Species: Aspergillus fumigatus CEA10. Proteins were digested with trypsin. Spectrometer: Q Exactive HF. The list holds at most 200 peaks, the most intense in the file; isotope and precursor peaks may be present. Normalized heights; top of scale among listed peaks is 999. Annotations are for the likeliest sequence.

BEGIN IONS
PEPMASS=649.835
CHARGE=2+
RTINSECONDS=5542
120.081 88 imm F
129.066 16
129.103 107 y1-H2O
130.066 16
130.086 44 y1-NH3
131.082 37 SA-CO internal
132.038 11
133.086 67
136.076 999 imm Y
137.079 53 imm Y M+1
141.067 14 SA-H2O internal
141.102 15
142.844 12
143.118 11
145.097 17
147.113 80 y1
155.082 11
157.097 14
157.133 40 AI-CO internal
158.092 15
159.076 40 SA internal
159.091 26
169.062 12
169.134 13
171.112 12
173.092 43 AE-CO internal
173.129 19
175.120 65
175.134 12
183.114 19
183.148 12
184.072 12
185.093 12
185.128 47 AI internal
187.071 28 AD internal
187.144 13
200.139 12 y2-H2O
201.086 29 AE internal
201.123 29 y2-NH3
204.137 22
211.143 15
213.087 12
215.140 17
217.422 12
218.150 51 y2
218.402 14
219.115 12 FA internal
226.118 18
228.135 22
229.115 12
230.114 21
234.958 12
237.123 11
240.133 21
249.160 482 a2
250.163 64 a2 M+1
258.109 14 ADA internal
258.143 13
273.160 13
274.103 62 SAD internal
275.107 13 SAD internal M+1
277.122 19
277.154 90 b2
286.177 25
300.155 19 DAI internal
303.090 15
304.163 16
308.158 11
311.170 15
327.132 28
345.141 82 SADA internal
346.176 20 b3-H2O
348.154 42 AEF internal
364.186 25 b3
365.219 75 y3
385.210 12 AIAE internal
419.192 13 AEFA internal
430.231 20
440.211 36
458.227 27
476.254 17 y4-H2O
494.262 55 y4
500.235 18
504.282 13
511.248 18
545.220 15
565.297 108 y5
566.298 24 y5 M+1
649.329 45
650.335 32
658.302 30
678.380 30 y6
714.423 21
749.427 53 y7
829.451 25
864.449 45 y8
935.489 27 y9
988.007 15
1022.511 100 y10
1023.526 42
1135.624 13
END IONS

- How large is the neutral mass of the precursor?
  The calculation (m/z − 1.00728) × 2 returns 1297.655 Da.

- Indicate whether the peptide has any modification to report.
  Modifications to report: none.

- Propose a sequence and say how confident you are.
    YLSADAIAEFAK (confidence 99%)

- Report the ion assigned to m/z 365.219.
  The m/z 365.219 peak is y3, meaning the last 3 residues (FAK), charge 1+.